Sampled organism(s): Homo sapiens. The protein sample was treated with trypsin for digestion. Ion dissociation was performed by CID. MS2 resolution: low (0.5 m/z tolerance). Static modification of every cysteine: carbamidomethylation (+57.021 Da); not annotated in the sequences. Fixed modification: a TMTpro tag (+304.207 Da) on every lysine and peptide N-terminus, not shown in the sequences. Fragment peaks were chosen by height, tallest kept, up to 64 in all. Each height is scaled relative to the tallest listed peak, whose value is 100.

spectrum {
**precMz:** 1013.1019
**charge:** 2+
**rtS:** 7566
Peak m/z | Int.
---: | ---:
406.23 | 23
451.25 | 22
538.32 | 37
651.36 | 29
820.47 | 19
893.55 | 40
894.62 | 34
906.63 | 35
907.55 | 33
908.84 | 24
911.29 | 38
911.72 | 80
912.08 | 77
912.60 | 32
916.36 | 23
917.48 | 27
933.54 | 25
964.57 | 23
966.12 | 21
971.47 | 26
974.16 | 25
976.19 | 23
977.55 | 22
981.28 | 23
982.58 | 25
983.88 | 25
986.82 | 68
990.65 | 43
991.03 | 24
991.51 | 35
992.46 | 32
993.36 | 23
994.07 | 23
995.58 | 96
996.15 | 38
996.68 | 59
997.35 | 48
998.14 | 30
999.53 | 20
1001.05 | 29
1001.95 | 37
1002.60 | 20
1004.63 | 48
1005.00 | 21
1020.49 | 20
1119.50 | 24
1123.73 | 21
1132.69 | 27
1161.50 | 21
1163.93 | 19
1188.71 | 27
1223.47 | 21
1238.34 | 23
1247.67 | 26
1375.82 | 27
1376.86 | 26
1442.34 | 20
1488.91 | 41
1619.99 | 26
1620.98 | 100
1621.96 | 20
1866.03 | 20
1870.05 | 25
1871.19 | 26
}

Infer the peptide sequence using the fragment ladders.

With m/z 1013.1019 and charge 2+, the precursor has a neutral mass of 2024.189 Da.

y series, C-terminal end first, starting from the mass of water plus a proton (19.018):
y1 451.25: +432.23 = K(+304.21)
y2 538.32: +87.07 = S
y3 651.36: +113.04 = L/I
y5 893.55: +242.19 = a mass that would fit E + L/I, or N + Q
y7 1119.50: +225.95 = a mass that would fit E + P, or L/I + L/I
y8 1247.67: +128.17 = Q
y9 1375.82: +128.15 = Q
y11 1619.99: +244.17 = a mass that would fit D + E, or F + P, or L/I + M, or M(+15.99) + P
Last y -> MH+ (whole peptide): 405.21 = T with the terminal +304.21

Starting from a proton (1.007), the b series reads from the N-terminus:
b1 406.23: +405.22 = T with the terminal +304.21
b? 906.63: +500.40 = a stretch of undetermined residues
b? 1132.69: +226.06 = a mass that would fit E + P, or L/I + L/I

Together the steps give T(244.17 Da)QQ(226.06 Da)(242.19 Da)LSK, with each open stretch written as its mass. Mass does not tell L from I, so L stands for either.

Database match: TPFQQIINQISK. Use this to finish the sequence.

244.17 = PF (calculated 244.121)
226.06 = II (calculated 226.168)
242.19 = NQ (calculated 242.102)
Peptide mass: 2024.192 Da (calculated).

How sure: near certain
What each peak is:
mz,ion
451.25,y1
538.32,y2
651.36,y3
893.55,y5
1119.50,y7
1247.67,y8
1375.82,y9
1619.99,y11
406.23,b1
906.63,b5
1132.69,b7
1002.60,b6-NH3
1376.86,y9 iso1